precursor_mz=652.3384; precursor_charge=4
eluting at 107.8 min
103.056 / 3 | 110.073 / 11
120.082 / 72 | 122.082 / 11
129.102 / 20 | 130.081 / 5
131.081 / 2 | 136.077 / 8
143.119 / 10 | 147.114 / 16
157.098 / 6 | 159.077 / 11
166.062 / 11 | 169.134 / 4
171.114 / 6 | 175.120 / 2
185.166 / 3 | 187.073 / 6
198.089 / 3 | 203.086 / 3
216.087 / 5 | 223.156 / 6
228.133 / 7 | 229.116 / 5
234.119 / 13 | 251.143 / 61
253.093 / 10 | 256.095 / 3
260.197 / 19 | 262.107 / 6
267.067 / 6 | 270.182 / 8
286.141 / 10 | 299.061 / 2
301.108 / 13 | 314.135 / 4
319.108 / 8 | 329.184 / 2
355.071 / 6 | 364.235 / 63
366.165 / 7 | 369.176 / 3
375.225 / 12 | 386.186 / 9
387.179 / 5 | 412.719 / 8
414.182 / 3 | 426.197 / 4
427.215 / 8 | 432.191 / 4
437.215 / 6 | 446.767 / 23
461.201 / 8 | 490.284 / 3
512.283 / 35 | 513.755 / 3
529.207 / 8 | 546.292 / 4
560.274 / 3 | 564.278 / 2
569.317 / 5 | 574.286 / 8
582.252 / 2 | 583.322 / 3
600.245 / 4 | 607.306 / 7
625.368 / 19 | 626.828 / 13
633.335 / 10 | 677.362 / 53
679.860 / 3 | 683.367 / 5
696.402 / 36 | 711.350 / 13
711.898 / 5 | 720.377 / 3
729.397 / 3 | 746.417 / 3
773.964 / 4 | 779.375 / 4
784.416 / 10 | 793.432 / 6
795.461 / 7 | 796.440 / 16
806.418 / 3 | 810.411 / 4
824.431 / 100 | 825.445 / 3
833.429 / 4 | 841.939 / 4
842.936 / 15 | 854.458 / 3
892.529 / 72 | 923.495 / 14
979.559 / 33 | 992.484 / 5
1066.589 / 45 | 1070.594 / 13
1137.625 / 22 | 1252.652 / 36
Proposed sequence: IHLPTDFVCGTGLDASSPVALHDLK - 0.99
Modifications: none
Formula: C116H184N30O36S
Monoisotopic mass: 2605.3210 Da
Bonds covered: 17 of 24
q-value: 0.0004
Precursor neutral mass: 2605.324 Da
Fragment annotation:
| m/z | ion |
|---|---|
| 824.431 | b7 |
| 120.082 | immonium F |
| 892.529 | y8 |
| 364.235 | b3 |
| 677.362 | b6 |
| 1066.589 | y10 |
| 696.402 | y6 |
| 1252.652 | y12 |
| 512.283 | y4 |
| 979.559 | y9 |
| 446.767 | y8^2 |
| 1137.625 | y11 |
| 129.102 | y1-18 |
| 260.197 | y2 |
| 625.368 | y5 |
| 147.114 | y1 |
| 796.440 | a7 |
| 923.495 | b8 |
| 626.828 | y12^2 |
| 375.225 | y3 |
| 110.073 | immonium H |
| 159.077 | int. GT |
| 143.119 | int. GL-28 |
| 633.335 | int. PVALHD |
| 253.093 | int. HD |
| 286.141 | int. GLD |
| 461.201 | int. PTDF |
| 412.719 | b7^2 |
| 319.108 | int. CGTG |
| 437.215 | int. ALHD |
| 171.114 | int. GL |
| 223.156 | a2 |
| 187.073 | int. DA |
| 683.367 | y13^2 |
| 229.116 | int. LD |
| 569.317 | y11^2 |
| 314.135 | int. PTD |
| 513.755 | b9^2 |
| 490.284 | y9^2 |
| 560.274 | int. PTDFV |
| 806.418 | b7-18 |
| 203.086 | int. VC |
| 131.081 | int. GT-28 |
| 329.184 | int. GTGL |

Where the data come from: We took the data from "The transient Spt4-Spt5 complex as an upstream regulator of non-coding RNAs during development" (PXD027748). Origin (species): Paramecium tetraurelia. Conditions of this sample: material: whole-cell extract; time: beginning of sexual cycle (meiosis); medium: WGP medium, then starved; extract: anti-FLAG immunoprecipitate. Cleavage enzyme: trypsin. The data come from Q Exactive.